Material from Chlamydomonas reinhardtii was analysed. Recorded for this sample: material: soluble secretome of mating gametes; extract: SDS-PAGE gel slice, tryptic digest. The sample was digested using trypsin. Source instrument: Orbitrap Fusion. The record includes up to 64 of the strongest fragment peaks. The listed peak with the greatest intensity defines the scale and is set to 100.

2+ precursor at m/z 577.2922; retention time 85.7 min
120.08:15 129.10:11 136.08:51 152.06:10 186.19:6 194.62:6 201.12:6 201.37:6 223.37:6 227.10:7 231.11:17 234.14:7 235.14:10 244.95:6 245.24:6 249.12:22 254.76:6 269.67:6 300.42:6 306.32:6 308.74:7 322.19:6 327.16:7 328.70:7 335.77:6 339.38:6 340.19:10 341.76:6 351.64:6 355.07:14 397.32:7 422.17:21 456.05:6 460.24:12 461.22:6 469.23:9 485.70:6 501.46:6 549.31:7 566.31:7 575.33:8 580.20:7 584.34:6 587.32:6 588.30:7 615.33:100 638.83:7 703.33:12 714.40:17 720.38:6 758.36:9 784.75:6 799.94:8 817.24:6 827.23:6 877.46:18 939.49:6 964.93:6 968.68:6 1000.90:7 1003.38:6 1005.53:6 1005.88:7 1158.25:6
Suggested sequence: EFYVPELEK [strong]
Formula: C55H80N10O17 | Intensity explained: 41% | Bond coverage: 3 of 8 | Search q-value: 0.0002 | Source protein: GPN-loop GTPase (CHLRE_06g267150v5, A0A2K3DN25) | Taxon: Chlamydomonas reinhardtii | Order taken from the database: E1-F2, P5-K9
Annotation:
120.08 15 imm. F
129.10 11 y1-18
136.08 51 imm. Y
152.06 10 ?
186.19 6 ?
194.62 6 ?
201.12 6 ?
201.37 6 ?
223.37 6 ?
227.10 7 ?
231.11 17 ?
234.14 7 ?
235.14 10 ?
244.95 6 ?
245.24 6 ?
249.12 22 a2
254.76 6 ?
269.67 6 ?
300.42 6 ?
306.32 6 ?
308.74 7 ?
322.19 6 ?
327.16 7 ?
328.70 7 ?
335.77 6 ?
339.38 6 ?
340.19 10 internal PEL
341.76 6 ?
351.64 6 ?
355.07 14 ?
397.32 7 ?
422.17 21 b3-18
456.05 6 ?
460.24 12 ?
461.22 6 ?
469.23 9 internal PELE
485.70 6 ?
501.46 6 ?
549.31 7 ?
566.31 7 ?
575.33 8 ?
580.20 7 ?
584.34 6 ?
587.32 6 ?
588.30 7 ?
615.33 100 y5
638.83 7 ?
703.33 12 ?
714.40 17 y6
720.38 6 ?
758.36 9 ?
784.75 6 ?
799.94 8 ?
817.24 6 ?
827.23 6 ?
877.46 18 y7
939.49 6 ?
964.93 6 ?
968.68 6 ?
1000.90 7 ?
1003.38 6 ?
1005.53 6 ?
1005.88 7 ?
1158.25 6 ?